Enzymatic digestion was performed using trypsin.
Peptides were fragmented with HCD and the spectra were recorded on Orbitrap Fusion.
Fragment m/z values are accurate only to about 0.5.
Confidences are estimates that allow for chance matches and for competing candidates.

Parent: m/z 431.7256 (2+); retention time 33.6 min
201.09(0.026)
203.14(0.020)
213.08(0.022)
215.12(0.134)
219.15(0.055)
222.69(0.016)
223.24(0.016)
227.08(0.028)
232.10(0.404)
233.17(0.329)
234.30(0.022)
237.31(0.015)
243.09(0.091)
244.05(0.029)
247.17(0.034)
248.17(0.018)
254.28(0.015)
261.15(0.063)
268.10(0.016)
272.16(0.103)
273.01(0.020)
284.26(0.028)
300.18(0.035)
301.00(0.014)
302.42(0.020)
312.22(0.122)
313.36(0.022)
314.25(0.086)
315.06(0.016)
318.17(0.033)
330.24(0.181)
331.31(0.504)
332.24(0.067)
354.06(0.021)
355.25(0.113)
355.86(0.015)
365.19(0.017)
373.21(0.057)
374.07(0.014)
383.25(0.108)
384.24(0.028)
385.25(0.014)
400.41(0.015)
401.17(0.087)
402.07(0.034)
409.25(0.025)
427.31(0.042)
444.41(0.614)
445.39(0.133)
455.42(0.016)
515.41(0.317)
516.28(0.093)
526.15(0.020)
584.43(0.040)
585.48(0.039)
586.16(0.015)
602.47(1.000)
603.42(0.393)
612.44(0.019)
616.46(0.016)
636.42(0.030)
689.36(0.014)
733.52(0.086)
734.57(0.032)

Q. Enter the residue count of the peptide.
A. It contains 8 residues.

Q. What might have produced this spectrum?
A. EMSALVGR, confident, 99%

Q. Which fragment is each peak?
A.
215.12	y2-NH3
232.10	y2
243.09	b2-H2O
261.15	b2
314.25	y3-NH3
330.24	b3-H2O
331.31	y3
401.17	b4-H2O
427.31	y4-NH3
444.41	y4
445.39	y4 isotope
515.41	y5
516.28	y5 isotope
584.43	y6-H2O
602.47	y6
603.42	y6 isotope
733.52	y7
734.57	y7 isotope

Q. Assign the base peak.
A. m/z 602.47 is identified as y6, representing the last 6 residues (SALVGR), charge 1+.

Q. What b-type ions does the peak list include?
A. b2.